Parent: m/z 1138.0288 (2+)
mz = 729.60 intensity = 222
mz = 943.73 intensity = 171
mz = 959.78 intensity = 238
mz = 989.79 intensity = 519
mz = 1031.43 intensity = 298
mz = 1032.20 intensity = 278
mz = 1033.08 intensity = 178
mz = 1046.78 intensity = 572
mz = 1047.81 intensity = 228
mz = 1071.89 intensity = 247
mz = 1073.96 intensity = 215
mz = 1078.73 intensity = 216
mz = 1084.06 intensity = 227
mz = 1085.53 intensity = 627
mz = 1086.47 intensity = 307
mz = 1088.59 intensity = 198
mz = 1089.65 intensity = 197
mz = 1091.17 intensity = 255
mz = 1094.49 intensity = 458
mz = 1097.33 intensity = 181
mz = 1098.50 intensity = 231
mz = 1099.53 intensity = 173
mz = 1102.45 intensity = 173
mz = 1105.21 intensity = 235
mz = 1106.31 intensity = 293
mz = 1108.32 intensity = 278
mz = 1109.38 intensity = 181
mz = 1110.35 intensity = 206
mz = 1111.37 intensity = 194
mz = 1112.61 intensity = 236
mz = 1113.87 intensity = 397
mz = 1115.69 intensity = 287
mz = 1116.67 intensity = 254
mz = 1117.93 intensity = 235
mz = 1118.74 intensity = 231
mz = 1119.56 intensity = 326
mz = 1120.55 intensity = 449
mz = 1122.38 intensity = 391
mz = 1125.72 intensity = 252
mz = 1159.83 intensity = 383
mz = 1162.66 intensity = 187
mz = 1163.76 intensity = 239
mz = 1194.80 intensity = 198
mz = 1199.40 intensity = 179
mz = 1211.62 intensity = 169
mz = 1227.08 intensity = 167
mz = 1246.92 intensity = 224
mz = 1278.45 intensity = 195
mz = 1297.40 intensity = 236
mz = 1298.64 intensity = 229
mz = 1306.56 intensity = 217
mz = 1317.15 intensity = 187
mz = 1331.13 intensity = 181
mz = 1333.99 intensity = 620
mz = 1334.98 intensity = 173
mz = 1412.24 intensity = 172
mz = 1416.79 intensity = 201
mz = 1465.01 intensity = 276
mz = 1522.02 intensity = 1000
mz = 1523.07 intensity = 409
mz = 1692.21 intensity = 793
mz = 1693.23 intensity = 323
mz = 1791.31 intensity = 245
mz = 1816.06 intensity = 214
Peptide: M[+15.9949]SSYVGLGMSSLSDDGLVGVER
Confidence: confident
Could also be: -
Modified residues: oxidation on M1
Calculated monoisotopic mass: 2274.0508 Da
Precursor error: -3.4 ppm
Matched intensity: 31%
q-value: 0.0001
Protein: Probable glutamyl endopeptidase, chloroplastic (SELMODRAFT_135368, D8TA80)
Assigned peaks:
mz = 729.60 intensity = 222 label = y7
mz = 943.73 intensity = 171 label = none
mz = 959.78 intensity = 238 label = y9
mz = 989.79 intensity = 519 label = none
mz = 1031.43 intensity = 298 label = none
mz = 1032.20 intensity = 278 label = none
mz = 1033.08 intensity = 178 label = none
mz = 1046.78 intensity = 572 label = y10
mz = 1047.81 intensity = 228 label = y10 isotope
mz = 1071.89 intensity = 247 label = none
mz = 1073.96 intensity = 215 label = none
mz = 1078.73 intensity = 216 label = none
mz = 1084.06 intensity = 227 label = none
mz = 1085.53 intensity = 627 label = none
mz = 1086.47 intensity = 307 label = none
mz = 1088.59 intensity = 198 label = none
mz = 1089.65 intensity = 197 label = none
mz = 1091.17 intensity = 255 label = none
mz = 1094.49 intensity = 458 label = none
mz = 1097.33 intensity = 181 label = none
mz = 1098.50 intensity = 231 label = none
mz = 1099.53 intensity = 173 label = none
mz = 1102.45 intensity = 173 label = none
mz = 1105.21 intensity = 235 label = none
mz = 1106.31 intensity = 293 label = none
mz = 1108.32 intensity = 278 label = none
mz = 1109.38 intensity = 181 label = none
mz = 1110.35 intensity = 206 label = none
mz = 1111.37 intensity = 194 label = none
mz = 1112.61 intensity = 236 label = none
mz = 1113.87 intensity = 397 label = none
mz = 1115.69 intensity = 287 label = none
mz = 1116.67 intensity = 254 label = none
mz = 1117.93 intensity = 235 label = none
mz = 1118.74 intensity = 231 label = none
mz = 1119.56 intensity = 326 label = none
mz = 1120.55 intensity = 449 label = none
mz = 1122.38 intensity = 391 label = none
mz = 1125.72 intensity = 252 label = none
mz = 1159.83 intensity = 383 label = y11
mz = 1162.66 intensity = 187 label = none
mz = 1163.76 intensity = 239 label = none
mz = 1194.80 intensity = 198 label = none
mz = 1199.40 intensity = 179 label = none
mz = 1211.62 intensity = 169 label = none
mz = 1227.08 intensity = 167 label = none
mz = 1246.92 intensity = 224 label = y12
mz = 1278.45 intensity = 195 label = none
mz = 1297.40 intensity = 236 label = none
mz = 1298.64 intensity = 229 label = none
mz = 1306.56 intensity = 217 label = none
mz = 1317.15 intensity = 187 label = none
mz = 1331.13 intensity = 181 label = none
mz = 1333.99 intensity = 620 label = y13
mz = 1334.98 intensity = 173 label = y13 isotope
mz = 1412.24 intensity = 172 label = none
mz = 1416.79 intensity = 201 label = none
mz = 1465.01 intensity = 276 label = y14
mz = 1522.02 intensity = 1000 label = y15
mz = 1523.07 intensity = 409 label = y15 isotope
mz = 1692.21 intensity = 793 label = y17
mz = 1693.23 intensity = 323 label = y17 isotope
mz = 1791.31 intensity = 245 label = none
mz = 1816.06 intensity = 214 label = b18

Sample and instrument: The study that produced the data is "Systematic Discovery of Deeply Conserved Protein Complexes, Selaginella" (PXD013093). The sample was taken from Selaginella moellendorffii. Sample conditions: run type: fraction series; material: green tissue; extract: native protein extract, size exclusion chromatography; fraction: SEC fraction 20. Protease: trypsin. The data come from Orbitrap Fusion Lumos. Expect fragment mass errors of up to 0.5 m/z.